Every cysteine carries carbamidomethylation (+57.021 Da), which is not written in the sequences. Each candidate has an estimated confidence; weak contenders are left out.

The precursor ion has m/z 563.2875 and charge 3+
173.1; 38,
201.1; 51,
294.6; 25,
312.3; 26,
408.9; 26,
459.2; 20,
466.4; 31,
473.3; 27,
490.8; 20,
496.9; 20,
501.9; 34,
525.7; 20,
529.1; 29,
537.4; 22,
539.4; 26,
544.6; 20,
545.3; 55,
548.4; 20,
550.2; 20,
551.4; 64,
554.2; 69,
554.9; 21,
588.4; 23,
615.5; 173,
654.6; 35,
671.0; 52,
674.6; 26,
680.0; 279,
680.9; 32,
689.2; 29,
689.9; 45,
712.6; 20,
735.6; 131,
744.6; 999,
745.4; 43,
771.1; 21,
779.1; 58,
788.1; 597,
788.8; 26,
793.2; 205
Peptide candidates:
1. LSEEINADLDN[+0.9840]GIRK (confidence 98%)
Theoretical neutral mass: 1686.8424 Da; Mass error: -1.0 ppm; Intensity explained: 72%; Backbone bonds with an ion: 9 of 14; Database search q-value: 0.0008; Neutral mass: 1686.841 Da; Residues whose order the peaks leave open: I5-N6, L9-D10, G12-K15
Annotation:
  173.1 a(2)
  201.1 b(2)
  408.9 y(7)++
  459.2 b(4)
  466.4 y(8)++
  473.3 y(4)
  501.9 y(9)++
  554.2 b(5)-H2O
  588.4 y(5)
  615.5 y(11)++
  680.0 y(12)++
  735.6 y(13)-H2O++
  744.6 y(13)++
  788.1 y(14)++

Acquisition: The sample was taken from Trypanosoma brucei brucei TREU927. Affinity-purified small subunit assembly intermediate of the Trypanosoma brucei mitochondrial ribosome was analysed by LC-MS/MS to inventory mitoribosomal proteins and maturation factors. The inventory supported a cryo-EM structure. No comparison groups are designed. Conditions of this sample: strain: TREU927; material: affinity-purified mitoribosomal small subunit assembly intermediate. Proteins were subjected to digestion with trypsin. Data acquired on LTQ Orbitrap Elite. Low-resolution MS/MS; allow 0.5 m/z on fragment masses.